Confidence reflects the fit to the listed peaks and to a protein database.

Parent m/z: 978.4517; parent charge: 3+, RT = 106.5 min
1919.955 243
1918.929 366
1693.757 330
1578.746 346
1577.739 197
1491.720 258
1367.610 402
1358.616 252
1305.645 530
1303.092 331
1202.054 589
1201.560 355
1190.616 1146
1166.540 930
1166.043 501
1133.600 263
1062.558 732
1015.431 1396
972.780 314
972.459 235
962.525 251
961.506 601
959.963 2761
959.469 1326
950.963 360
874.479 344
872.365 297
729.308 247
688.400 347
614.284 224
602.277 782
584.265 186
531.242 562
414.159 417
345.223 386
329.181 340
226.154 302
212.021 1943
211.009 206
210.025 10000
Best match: AKESDAPNSDPKDSGEN(+0.98)GATSWTLEGLR
Probability: 99%
Close rivals: none
Modified residues: deamidation on N17 | Elemental formula: C121H189N35O50 | Backbone bonds with an ion: 16 of 27 | From protein: RNA polymerase II transcriptional coactivator (Ssb-c31a, Q9VLR5) | Observed mass: 2932.333 Da | Order taken from the database: A1-K2, S4-D5, P7-D10, P11-K12, G15-E16, T23-E25, G26-R28
Matched peaks:
int(PK) 226.154
b3 329.181
y3 345.223
int(PNSD) 414.159
b5 531.242
b6-H2O 584.265
b6 602.277
y6 688.400
b17++ 872.365
y7 874.479
y18-H2O++ 950.963
y18++ 959.963
y8 961.506
prec-H2O+++ 972.459
prec-NH3+++ 972.780
b10 1015.431
y9 1062.558
y10 1133.600
y22++ 1166.540
y11 1190.616
y23++ 1202.054
y25++ 1303.092
y12 1305.645
y26-H2O++ 1358.616
y26++ 1367.610
y14 1491.720
y15 1578.746
y16 1693.757
y18 1918.929

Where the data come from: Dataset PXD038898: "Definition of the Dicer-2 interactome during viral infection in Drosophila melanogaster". Sample species: Drosophila melanogaster. Sample details: material: whole adult flies; extract: anti-GFP immunoprecipitate. For digestion, trypsin was used. MS/MS acquired on Q Exactive.